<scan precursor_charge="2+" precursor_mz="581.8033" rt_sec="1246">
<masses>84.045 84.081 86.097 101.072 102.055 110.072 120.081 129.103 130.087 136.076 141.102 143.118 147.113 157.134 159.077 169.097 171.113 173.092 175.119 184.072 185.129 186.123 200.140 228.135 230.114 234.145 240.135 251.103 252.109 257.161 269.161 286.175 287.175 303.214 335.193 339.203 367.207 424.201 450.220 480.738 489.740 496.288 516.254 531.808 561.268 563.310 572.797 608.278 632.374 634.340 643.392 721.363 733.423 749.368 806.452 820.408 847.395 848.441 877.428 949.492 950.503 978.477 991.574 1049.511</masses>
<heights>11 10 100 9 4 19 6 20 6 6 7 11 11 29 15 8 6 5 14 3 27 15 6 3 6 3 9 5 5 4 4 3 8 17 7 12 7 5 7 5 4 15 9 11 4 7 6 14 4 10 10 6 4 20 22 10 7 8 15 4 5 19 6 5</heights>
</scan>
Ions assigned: 147.113 = y1+ +K | 234.145 = y2+ +S | 335.193 = y3+ +T | 450.220 = y4+ +D | 563.310 = y5+ +L | 634.340 = y6+ +A | 749.368 = y7+ +N(+0.98) | 820.408 = y8+ +A | 877.428 = y9+ +G | 978.477 = y10+ +T | 489.740 = y10++ | 1049.511 = y11+ +A | 185.129 = b2+ +LA | 286.175 = b3+ +T | 129.103 = y1-H2O+ | 130.087 = y1-NH3+ | 480.738 = y10-H2O++ | 516.254 = y11-H2O++ | 157.134 = a2+ | 572.797 = p-H2O++ | 159.077 = int(TG) | 173.092 = int(AT) | 230.114 = int(ATG) | 84.081 = immonium K-NH3 | 86.097 = immonium L/I
Sequence: LATGAN(+0.98)ALDTSK
Est. probability: 99%
Next best: none in contention
PTMs: deamidation on N6; Monoisotopic mass: 1161.5877 Da; Precursor error: +3.7 ppm; Matched intensity: 53%; Residues the ladder does not order: none

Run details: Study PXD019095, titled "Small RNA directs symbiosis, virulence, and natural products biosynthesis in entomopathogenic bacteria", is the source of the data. Source species: Photorhabdus laumondii. The digestion used trypsin. Analysis was carried out on Q Exactive.